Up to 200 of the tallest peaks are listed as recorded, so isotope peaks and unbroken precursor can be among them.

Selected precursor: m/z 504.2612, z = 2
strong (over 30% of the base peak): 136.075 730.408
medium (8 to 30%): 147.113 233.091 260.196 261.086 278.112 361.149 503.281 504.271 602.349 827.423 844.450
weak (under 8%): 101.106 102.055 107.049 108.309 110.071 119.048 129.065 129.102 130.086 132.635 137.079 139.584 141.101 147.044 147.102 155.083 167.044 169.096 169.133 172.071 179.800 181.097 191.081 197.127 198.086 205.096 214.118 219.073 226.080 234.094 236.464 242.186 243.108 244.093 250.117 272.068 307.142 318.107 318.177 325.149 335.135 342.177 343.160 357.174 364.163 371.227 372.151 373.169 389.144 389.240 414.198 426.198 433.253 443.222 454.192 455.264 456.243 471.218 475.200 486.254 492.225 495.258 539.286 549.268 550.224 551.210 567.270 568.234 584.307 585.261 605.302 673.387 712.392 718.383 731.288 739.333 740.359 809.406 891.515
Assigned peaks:
- y1, 147.113
- y2, 260.196
- y3, 389.240
- y5, 602.349
- y6, 673.387
- y7, 730.408
- y8, 844.450
- b2, 278.112
- b3, 335.135
- y1-H2O, 129.102
- y1-NH3, 130.086
- y2-H2O, 242.186
- y3-H2O, 371.227
- y4-NH3, 486.254
- y7-H2O, 712.392
- y8-NH3, 827.423
- b2-NH3, 261.086
- b3-NH3, 318.107
- b4-NH3, 389.144
- a2, 250.117
- a3, 307.142
- p-H2O 2+, 495.258
- internal GA, 129.065
- internal NG, 172.071
- internal VN, 214.118
- internal NE-H2O, 226.080
- internal NGA, 243.108
- internal NE, 244.093
- internal VNE-H2O, 325.149
- internal NGAV, 342.177
- internal VNE, 343.160
- internal NEI, 357.174
- internal AVNE, 414.198
- internal VNEI, 456.243
- Imm-K, 101.106
- Imm-E, 102.055
- Imm-Y, 136.075
- Imm-Y isotope, 137.079
Match: YNGAVNEIK
How sure: very strong
PTMs: none; Elemental formula: C44H70N12O15; Mass error: -0.5 ppm; Intensity explained: 68%; Bond coverage: 7 of 8; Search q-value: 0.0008; Residues the ladder does not order: V5-N6

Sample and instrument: Protease for the digest: trypsin. Analysis was carried out on Orbitrap Fusion Lumos.